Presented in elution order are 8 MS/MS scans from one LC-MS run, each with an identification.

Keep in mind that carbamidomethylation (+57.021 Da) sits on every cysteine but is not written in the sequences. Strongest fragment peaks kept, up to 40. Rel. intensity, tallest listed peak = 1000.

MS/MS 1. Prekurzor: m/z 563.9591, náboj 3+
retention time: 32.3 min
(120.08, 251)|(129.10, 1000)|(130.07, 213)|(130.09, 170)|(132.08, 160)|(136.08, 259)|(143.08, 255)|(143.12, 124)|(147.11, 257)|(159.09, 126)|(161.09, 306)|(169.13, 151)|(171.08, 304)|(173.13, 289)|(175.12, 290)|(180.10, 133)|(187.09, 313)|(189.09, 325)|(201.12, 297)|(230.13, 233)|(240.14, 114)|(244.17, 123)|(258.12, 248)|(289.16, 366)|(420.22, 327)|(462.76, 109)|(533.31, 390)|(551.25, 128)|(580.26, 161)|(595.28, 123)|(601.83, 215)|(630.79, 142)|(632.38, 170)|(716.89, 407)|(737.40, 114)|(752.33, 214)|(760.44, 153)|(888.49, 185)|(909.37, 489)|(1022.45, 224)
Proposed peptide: AWTEGEKQQVLSTGR [99%]
Annotated peaks: y5 at 533.31, y4 at 420.22, y1 at 175.12, b2 at 258.12, a2 at 230.13, y11++ at 601.83, y8 at 888.49, y6 at 632.38, y7 at 760.44, imm. W at 159.09

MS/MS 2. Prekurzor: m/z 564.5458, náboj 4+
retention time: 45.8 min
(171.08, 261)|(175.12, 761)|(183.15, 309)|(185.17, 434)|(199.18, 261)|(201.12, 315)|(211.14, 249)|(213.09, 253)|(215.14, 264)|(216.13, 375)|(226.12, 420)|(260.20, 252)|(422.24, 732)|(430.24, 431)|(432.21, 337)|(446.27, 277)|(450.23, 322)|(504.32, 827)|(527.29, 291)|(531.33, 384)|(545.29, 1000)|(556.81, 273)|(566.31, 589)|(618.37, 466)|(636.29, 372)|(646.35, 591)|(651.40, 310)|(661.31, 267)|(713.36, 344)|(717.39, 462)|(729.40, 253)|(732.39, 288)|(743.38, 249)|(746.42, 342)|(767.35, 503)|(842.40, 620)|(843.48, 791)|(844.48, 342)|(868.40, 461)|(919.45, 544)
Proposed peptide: SKTDLPEEKPDATPQNPFLK [90%]
Annotated peaks: b5 at 545.29, y4 at 504.32, y7 at 843.48, y7++ at 422.24, y5 at 618.37, b2 at 216.13, y6 at 746.42, b4 at 432.21, b5-H2O at 527.29, y6-NH3 at 729.40, y2 at 260.20

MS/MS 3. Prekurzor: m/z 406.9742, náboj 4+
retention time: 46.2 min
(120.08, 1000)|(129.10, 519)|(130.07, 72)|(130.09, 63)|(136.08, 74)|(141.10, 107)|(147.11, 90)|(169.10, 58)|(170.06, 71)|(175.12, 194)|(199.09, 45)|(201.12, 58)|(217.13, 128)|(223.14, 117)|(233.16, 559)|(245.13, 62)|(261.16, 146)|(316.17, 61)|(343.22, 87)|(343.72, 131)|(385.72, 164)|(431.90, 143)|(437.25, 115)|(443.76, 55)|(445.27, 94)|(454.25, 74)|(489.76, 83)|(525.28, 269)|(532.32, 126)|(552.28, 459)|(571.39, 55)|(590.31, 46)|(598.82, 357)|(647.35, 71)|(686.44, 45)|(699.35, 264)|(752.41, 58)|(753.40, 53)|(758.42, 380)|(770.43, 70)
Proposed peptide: FLAPFAAHPLDGGRR [99%]
Annotated peaks: imm. F at 120.08, a2 at 233.16, y11++ at 598.82, y10++ at 525.28, y1 at 175.12, y7++ at 385.72, b2 at 261.16, y12+++ at 431.90, internal-PF-CO at 217.13, y4++ at 223.14, internal-AP-CO at 141.10, y4 at 445.27, y9++ at 489.76, y8++ at 454.25, y7 at 770.43, y3+++ at 130.09, internal-PF at 245.13, internal-APF at 316.17, y7-H2O at 752.41, internal-AP at 169.10, y7-NH3 at 753.40, y11-NH3++ at 590.31

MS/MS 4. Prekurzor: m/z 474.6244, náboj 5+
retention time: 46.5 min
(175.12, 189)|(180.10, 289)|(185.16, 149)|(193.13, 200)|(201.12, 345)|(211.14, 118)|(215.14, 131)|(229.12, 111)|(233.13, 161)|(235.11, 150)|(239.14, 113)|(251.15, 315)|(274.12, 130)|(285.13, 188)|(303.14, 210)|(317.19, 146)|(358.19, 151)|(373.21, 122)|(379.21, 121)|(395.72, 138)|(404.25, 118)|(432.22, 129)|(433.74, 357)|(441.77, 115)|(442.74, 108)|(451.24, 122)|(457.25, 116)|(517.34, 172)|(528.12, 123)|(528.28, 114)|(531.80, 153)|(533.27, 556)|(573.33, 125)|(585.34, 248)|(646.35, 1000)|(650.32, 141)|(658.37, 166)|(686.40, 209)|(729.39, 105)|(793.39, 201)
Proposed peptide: LHQFFRDM(+15.99)DDEESWIKEK [90%]
Annotated peaks: b2 at 251.15, y4 at 517.34, y6++ at 395.72, y7-H2O++ at 451.24, b3 at 379.21, y3 at 404.25

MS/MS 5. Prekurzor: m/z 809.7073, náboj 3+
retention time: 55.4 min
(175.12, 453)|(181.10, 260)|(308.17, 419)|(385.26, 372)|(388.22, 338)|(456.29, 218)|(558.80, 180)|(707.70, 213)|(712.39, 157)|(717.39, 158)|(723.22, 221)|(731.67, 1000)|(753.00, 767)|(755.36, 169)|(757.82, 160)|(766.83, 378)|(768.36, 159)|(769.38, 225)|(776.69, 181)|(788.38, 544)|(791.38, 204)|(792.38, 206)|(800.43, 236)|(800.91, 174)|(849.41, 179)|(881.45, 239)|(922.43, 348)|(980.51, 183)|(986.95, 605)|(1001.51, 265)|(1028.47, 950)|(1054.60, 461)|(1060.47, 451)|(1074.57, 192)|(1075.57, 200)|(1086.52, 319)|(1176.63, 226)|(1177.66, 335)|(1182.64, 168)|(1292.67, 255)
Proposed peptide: VAHM(+15.99)EFCYQELCQLAAERR [90%]
Annotated peaks: y16-CH4SO++ at 1028.47, y17+++ at 753.00, y15++ at 986.95, precursor-CH4SO+++ at 788.38, y1 at 175.12, y16++ at 1060.47, b3 at 308.17, y14++ at 922.43, y9++ at 558.80

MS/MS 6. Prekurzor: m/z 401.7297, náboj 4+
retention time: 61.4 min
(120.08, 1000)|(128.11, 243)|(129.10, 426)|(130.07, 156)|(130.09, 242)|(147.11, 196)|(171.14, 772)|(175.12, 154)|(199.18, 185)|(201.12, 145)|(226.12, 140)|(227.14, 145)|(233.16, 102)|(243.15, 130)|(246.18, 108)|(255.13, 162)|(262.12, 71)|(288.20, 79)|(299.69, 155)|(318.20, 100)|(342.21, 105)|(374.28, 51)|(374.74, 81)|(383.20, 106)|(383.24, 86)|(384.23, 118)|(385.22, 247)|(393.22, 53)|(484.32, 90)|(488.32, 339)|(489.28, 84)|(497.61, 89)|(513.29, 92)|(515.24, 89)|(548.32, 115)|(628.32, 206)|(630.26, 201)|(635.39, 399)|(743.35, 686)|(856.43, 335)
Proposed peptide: LIRGWDDLFNKVK [99%]
Annotated peaks: imm. F at 120.08, y1-H2O at 129.10, y5 at 635.39, y4 at 488.32, b7 at 856.43, y1-NH3 at 130.09, y1 at 147.11, a2 at 199.18, y2 at 246.18, internal-NKV at 342.21, y5++ at 318.20, internal-IRGW at 513.29, y12+++ at 497.61, internal-RGWD at 515.24, y6++ at 374.74, y3 at 374.28

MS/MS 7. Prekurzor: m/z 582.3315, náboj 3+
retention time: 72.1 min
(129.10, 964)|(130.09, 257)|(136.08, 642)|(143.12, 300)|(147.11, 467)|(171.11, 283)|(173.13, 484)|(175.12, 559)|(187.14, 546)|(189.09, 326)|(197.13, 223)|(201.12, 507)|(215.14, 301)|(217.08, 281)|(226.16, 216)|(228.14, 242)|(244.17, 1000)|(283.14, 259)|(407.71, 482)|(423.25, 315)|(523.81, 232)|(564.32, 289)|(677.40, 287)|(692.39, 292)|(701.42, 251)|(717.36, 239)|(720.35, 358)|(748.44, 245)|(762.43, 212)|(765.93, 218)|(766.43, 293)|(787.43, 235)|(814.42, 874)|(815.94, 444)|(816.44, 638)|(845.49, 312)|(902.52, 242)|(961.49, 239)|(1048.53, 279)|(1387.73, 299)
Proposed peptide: LGGEILDYRDLAALPK isolated at M+1 [90%]
Annotated peaks: y2 at 244.17, y1-H2O at 129.10, imm. Y at 136.08, y15++ iso1 at 816.44, y1 at 147.11, y15++ at 815.94, a2 at 143.12, b13 at 1387.73, b2 at 171.11, y1-NH3 at 130.09, b3 at 228.14, y14++ at 787.43, y9++ at 523.81, y2-H2O at 226.16

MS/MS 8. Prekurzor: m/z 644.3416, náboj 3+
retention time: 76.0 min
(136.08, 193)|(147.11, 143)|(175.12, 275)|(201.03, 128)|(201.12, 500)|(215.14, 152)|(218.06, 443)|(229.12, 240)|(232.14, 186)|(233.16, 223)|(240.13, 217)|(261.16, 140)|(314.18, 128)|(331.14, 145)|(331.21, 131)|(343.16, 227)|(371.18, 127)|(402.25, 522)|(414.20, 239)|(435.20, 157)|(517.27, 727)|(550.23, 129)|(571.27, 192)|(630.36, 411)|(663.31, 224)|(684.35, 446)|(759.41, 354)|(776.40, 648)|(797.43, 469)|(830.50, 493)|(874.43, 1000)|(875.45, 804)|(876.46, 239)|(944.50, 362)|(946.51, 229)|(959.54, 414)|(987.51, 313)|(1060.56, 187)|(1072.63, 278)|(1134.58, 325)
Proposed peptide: KNAPCILFIDEIDAVGR [99%]
Annotated peaks: y8 at 874.43, y5 at 517.27, y4 at 402.25, internal-ID-CO at 201.12, b7 at 797.43, b6 at 684.35, y6 at 630.36, b8 at 944.50, y7 at 759.41, y10 at 1134.58, y9 at 987.51, y1 at 175.12, internal-ID at 229.12, internal-DAVG at 343.16, internal-LF-CO at 233.16, b5 at 571.27, y2 at 232.14, internal-LF at 261.16, y3 at 331.21, b3 at 314.18, internal-PCI at 371.18

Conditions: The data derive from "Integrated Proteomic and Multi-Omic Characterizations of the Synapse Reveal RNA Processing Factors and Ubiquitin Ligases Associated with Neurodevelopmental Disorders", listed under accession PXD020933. Organisms in this study: Homo sapiens and Mus musculus. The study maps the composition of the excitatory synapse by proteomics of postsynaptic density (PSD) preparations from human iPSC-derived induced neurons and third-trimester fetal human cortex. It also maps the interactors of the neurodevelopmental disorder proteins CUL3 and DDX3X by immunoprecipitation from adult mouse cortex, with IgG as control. The protease used was trypsin. The instrument was Q Exactive, and the fragmentation method was HCD.